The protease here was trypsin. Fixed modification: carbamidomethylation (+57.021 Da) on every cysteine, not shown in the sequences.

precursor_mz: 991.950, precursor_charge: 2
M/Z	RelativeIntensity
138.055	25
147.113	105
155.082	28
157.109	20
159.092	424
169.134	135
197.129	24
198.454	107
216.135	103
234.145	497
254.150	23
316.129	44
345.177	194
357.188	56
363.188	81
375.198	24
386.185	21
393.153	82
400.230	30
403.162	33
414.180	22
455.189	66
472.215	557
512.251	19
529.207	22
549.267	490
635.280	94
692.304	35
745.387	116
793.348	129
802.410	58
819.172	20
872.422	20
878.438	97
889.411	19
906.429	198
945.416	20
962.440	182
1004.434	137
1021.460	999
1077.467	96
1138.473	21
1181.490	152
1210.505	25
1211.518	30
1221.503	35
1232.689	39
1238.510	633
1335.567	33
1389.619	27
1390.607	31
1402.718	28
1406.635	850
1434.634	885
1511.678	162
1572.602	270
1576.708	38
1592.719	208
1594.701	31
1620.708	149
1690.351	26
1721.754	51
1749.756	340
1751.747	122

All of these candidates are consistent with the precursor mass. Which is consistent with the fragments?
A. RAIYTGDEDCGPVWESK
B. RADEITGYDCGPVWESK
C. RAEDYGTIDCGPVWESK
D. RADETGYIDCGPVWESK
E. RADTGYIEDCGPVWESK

C, i.e. RAEDYGTIDCGPVWESK. How many b and y ions match? 16 for A, 18 for B, 22 for C, 19 for D and 16 for E.

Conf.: 99%
Annotated peaks: b9 1021.460, b13 1434.634, a13 1406.635, b11 1238.510, b4 472.215, y2 234.145, y4 549.267, imm. W 159.092, b15 1749.756, a14 1592.719, b8 906.429, y3-H2O 345.177, y8 962.440, y13 1511.678, b10 1181.490, b14 1620.708, b9-NH3 1004.434, PV-CO internal 169.134, b7 793.348, y6 745.387, y1 147.113, y2-H2O 216.135, a8 878.438, y9 1077.467, b5 635.280, y3 363.188, b4-NH3 455.189, y7 802.410, b3 357.188, a15 1721.754, WE internal 316.129, b6 692.304, WES internal 403.162, b12 1335.567, GP internal 155.082, PV internal 197.129, GPV internal 254.150, CGPV internal 414.180, y8-NH3 945.416, b8-NH3 889.411, PVWE internal 512.251